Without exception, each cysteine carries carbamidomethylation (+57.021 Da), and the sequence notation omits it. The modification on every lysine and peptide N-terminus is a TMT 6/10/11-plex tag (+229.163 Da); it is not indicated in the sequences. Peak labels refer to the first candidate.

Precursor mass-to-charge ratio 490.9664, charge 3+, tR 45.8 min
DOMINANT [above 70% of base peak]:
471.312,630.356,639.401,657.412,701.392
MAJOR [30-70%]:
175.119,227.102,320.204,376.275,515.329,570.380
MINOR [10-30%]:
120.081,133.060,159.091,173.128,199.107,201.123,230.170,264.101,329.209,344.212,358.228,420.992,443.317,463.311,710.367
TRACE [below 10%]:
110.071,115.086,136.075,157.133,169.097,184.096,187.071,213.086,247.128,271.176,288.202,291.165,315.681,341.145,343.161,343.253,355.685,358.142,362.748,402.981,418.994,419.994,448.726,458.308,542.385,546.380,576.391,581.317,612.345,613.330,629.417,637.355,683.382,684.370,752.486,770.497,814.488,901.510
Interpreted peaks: 175.119 = y1 +R | 288.202 = y2 +L | 458.308 = y4 +GL | 515.329 = y5 +G | 630.356 = y6 +N[Deamidated] | 315.681 = y6++ | 701.392 = y7 +A | 901.510 = y9 +SI | 358.228 = b2 +AG | 471.312 = b3 +L | 570.380 = b4 +V | 657.412 = b5 +S | 770.497 = b6 +I | 271.176 = y2-NH3 | 613.330 = y6-NH3 | 684.370 = y7-NH3 | 639.401 = b5-H2O | 752.486 = b6-H2O | 443.317 = a3 | 542.385 = a4 | 629.417 = a5 | 173.128 = internal-SI-CO | 187.071 = internal-AN[Deamidated] | 201.123 = internal-SI | 343.161 = internal-N[Deamidated]GGL | 230.170 = cleaved tag
Possible peptides: {"AGLVSIAN[Deamidated]GGLLR": 0.99}
Modifications: deamidation on N8; Monoisotopic mass: 1469.8769 Da; Explained intensity: 64%; Bond coverage: 10 of 12; Protein's organism: Oceanidesulfovibrio marinus; Stretches of unproven order: A1-G2, G10-L11

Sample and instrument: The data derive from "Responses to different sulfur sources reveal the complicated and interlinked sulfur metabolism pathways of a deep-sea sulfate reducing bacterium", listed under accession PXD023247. Source organism: Oceanidesulfovibrio marinus. Conditions of this sample: run type: fraction series; strain: CS1; material: cells. Peptides were produced with trypsin as the protease. For these measurements the instrument was Q Exactive Plus and fragmentation was done by HCD.